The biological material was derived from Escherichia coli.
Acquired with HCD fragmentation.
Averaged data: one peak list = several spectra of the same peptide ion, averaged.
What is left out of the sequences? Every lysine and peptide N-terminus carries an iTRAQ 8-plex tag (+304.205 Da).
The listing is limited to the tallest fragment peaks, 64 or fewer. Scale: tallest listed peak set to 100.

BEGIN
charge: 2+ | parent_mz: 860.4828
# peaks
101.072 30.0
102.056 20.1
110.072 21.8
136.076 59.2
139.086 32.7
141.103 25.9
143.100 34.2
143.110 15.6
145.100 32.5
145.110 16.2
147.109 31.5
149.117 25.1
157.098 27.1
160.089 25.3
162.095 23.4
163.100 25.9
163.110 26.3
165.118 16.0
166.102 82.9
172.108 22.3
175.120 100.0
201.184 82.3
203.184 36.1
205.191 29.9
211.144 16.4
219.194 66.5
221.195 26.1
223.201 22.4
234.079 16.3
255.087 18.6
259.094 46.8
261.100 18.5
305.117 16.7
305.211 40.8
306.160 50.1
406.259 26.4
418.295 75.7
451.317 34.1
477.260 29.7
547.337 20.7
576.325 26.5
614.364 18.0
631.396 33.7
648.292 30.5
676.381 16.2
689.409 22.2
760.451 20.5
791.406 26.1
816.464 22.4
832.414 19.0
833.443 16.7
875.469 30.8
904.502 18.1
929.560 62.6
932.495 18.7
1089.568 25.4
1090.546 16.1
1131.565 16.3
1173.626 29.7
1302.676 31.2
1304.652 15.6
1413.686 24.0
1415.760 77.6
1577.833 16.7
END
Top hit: LEEDLGQPLFVR
Est. probability: 99%
Modified residues: only the fixed ones; Elemental formula: C71[13C]7H126N19[15N]O23; Theoretical neutral mass: 1718.9510 Da; Explained intensity: 28%; Backbone bonds with an ion: 7 of 11; Source protein: HTH-type transcriptional regulator IlvY (ilvY, P05827); Residues: 39-50; Protein's organism: Escherichia coli; Order taken from the database: G6-Q7, P8-V11
Peak labels:
ion	m/z
immonium Q	101.072
immonium E	102.056
y1	175.120
whole tag	305.211
b1	418.295
b2	547.337
y5-NH3	614.364
y5	631.396
b3	676.381
b4	791.406
y7	816.464
b5	904.502
y8	929.560
b7	1089.568
y10	1173.626
y11	1302.676